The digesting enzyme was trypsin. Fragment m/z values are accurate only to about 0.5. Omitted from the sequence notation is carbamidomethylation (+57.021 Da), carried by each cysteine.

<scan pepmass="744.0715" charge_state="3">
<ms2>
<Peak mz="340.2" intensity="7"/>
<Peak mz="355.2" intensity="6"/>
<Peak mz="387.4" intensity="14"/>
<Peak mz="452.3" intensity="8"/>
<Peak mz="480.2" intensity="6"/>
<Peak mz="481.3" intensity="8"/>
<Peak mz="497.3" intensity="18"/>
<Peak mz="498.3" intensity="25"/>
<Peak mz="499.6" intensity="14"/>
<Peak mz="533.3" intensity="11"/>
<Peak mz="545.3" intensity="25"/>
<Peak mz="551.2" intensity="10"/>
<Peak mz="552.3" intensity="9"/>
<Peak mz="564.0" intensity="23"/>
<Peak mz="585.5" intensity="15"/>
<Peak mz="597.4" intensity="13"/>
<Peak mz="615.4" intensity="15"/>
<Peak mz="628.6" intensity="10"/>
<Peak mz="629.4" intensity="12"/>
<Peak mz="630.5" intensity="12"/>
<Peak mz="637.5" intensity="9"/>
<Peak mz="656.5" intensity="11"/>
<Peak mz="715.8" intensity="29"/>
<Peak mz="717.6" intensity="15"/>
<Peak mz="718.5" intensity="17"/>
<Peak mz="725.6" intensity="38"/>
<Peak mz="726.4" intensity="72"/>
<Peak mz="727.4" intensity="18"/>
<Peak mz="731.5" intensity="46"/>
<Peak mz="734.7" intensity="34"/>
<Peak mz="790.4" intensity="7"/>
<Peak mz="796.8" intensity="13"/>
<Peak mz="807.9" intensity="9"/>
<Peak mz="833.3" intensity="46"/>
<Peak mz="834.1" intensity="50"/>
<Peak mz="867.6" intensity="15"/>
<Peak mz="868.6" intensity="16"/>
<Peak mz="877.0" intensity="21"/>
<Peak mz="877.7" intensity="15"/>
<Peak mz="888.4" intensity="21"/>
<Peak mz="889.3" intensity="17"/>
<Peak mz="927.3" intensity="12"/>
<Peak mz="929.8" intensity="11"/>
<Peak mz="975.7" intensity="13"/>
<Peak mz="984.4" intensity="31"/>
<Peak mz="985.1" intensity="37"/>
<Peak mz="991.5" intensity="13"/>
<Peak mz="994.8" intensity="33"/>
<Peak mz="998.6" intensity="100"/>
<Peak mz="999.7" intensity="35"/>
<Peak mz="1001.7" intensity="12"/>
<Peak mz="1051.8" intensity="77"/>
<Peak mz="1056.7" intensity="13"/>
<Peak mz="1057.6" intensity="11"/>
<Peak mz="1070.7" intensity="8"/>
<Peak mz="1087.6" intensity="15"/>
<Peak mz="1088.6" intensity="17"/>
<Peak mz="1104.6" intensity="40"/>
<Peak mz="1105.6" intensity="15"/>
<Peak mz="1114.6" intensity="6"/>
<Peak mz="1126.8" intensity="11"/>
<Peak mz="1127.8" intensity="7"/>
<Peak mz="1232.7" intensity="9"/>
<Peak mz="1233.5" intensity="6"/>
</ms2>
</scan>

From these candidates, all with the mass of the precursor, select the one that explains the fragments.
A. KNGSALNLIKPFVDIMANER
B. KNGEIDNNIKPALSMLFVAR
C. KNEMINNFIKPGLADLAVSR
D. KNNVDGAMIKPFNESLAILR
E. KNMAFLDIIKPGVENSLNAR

The answer is C. Count the b and y ions that match: 3 for A, 9 for B, 15 for C, 6 for D and 4 for E.

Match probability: 99%
Assigned peaks:
m/z 998.6: y10
m/z 1051.8: y19^2+
m/z 731.5: y7
m/z 1104.6: b9
m/z 985.1: b18^2+
m/z 999.7: y10 isotope
m/z 994.8: y18^2+
m/z 545.3: y5
m/z 564.0: y11^2+
m/z 1105.6: b9 isotope
m/z 1087.6: b9-NH3
m/z 991.5: b8
m/z 656.5: b11-H2O^2+
m/z 1126.8: y11
m/z 1232.7: b10
m/z 807.9: y15^2+
m/z 1127.8: y11 isotope
m/z 355.2: b3-NH3
m/z 1233.5: b10 isotope